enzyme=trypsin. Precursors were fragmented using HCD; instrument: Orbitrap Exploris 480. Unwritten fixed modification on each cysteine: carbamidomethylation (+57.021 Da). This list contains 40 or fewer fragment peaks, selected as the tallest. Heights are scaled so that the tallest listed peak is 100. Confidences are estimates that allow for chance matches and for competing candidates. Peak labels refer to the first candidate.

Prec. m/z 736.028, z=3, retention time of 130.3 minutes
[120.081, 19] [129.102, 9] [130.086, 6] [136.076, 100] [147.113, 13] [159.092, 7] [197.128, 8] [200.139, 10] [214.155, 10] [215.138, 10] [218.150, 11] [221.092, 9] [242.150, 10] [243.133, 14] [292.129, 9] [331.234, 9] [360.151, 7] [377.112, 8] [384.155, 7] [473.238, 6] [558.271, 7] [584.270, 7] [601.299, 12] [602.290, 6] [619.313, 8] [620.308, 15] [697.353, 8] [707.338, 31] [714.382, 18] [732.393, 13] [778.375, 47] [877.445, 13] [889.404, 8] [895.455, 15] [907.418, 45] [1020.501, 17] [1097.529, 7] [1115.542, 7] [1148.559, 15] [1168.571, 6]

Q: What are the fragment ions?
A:
* 147.11 = y1 +K
* 218.15 = y2 +A
* 331.23 = y3 +L
* 620.31 = y5 +CE
* 707.34 = y6 +S
* 778.38 = y7 +A
* 907.42 = y8 +E
* 1020.50 = y9 +L
* 1148.56 = y11 +GA
* 242.15 = b2 +QI
* 619.31 = b5 +FET
* 732.39 = b6 +I
* 895.46 = b7 +Y
* 1115.54 = b9 +YG
* 129.10 = y1-H2O
* 130.09 = y1-NH3
* 200.14 = y2-H2O
* 889.40 = y8-H2O
* 601.30 = b5-H2O
* 714.38 = b6-H2O
* 877.45 = b7-H2O
* 1097.53 = b9-H2O
* 1168.57 = b10-H2O
* 214.16 = a2
* 197.13 = int(TI-H2O)
* 215.14 = int(TI)
* 221.09 = int(YG)
* 243.13 = int(LE)
* 292.13 = int(YGA)
* 377.11 = int(SCE)
* 384.16 = int(YYG)
* 120.08 = imm. F
* 136.08 = imm. Y

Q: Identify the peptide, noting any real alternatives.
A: QIFETIYYGALEASCELAK [0.99]

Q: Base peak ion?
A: The peak at m/z 136.076 comes from imm. Y, that is, the immonium ion of tyrosine.

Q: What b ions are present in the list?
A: b2, b5, b6, b7 and b9.